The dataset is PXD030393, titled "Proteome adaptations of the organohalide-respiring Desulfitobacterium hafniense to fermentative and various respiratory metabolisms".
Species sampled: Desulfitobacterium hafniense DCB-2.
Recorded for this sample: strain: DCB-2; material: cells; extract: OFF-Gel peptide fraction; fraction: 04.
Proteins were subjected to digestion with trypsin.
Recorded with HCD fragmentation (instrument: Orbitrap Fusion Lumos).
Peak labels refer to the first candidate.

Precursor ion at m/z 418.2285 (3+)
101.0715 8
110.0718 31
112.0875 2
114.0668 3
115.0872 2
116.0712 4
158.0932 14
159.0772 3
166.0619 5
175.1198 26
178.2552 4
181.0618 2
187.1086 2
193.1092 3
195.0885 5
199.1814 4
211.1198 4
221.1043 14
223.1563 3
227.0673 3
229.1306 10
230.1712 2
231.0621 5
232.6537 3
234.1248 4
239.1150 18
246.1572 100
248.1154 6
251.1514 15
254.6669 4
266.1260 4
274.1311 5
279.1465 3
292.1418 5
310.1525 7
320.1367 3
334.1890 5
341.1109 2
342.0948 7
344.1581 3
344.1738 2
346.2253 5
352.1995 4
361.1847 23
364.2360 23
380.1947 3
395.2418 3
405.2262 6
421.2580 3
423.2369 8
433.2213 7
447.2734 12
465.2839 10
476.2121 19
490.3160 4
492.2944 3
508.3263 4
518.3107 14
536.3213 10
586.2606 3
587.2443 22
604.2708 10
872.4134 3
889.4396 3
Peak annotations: 175.12 -> y1 +R, 246.16 -> y2 +A, 361.18 -> y3 +D, 476.21 -> y4 +D, 604.27 -> y5 +Q, 889.44 -> y8 +TAL, 364.24 -> b3 +IIH, 465.28 -> b4 +T, 536.32 -> b5 +A, 158.09 -> y1-NH3, 229.13 -> y2-NH3, 344.16 -> y3-NH3, 586.26 -> y5-H2O, 587.24 -> y5-NH3, 872.41 -> y8-NH3, 346.23 -> b3-H2O, 447.27 -> b4-H2O, 518.31 -> b5-H2O, 199.18 -> a2, 508.33 -> a5, 211.12 -> internal HT-CO, 221.10 -> internal HT-H2O, 223.16 -> internal IH-CO, 231.06 -> internal DD, 239.12 -> internal HT, 251.15 -> internal IH, 292.14 -> internal HTA-H2O, 310.15 -> internal HTA, 334.19 -> internal IHT-H2O, 352.20 -> internal IHT, 423.24 -> internal IHTA, 101.07 -> imm. Q, 110.07 -> imm. H, 112.09 -> imm. R-NH3
Top hit: IIHTALQDDAR 0.90; or IHITALQDDAR 0.05
Two adjacent residues could be the other way round.
Elemental formula: C53H89N17O18
Share of listed intensity explained: 80%
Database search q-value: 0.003
Species: Desulfitobacterium hafniense